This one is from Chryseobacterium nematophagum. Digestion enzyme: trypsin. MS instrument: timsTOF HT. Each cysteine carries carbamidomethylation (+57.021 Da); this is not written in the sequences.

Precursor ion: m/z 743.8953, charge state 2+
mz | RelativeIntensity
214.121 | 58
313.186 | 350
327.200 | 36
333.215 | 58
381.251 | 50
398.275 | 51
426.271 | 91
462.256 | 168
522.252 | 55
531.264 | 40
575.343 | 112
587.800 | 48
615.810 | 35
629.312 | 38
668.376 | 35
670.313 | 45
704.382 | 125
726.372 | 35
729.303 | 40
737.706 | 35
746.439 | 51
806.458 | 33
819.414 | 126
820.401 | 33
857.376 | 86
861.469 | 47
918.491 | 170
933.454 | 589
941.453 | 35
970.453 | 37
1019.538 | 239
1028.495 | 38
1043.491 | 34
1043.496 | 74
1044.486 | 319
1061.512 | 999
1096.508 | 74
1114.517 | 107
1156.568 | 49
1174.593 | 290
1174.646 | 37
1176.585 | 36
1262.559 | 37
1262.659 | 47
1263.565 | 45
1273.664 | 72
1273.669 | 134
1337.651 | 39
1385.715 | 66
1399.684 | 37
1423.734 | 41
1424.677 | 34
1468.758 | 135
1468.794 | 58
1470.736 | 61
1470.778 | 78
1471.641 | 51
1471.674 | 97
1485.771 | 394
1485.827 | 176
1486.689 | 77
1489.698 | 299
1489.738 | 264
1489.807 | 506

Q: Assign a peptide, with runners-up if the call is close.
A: VNVIQNDEIESVK (very high, 99%)

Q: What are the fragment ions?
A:
| m/z | ion |
|---|---|
| 333.215 | y3 |
| 462.256 | y4 |
| 575.343 | y5 |
| 704.382 | y6 |
| 819.414 | y7 |
| 933.454 | y8 |
| 1061.512 | y9 |
| 531.264 | y9²⁺ |
| 1174.593 | y10 |
| 587.800 | y10²⁺ |
| 1273.664 | y11 |
| 214.121 | b2 |
| 313.186 | b3 |
| 426.271 | b4 |
| 668.376 | b6 |
| 1043.496 | y9-H2O |
| 1044.486 | y9-NH3 |
| 522.252 | y9-H2O²⁺ |
| 1156.568 | y10-H2O |
| 398.275 | a4 |
| 327.200 | int. NVI |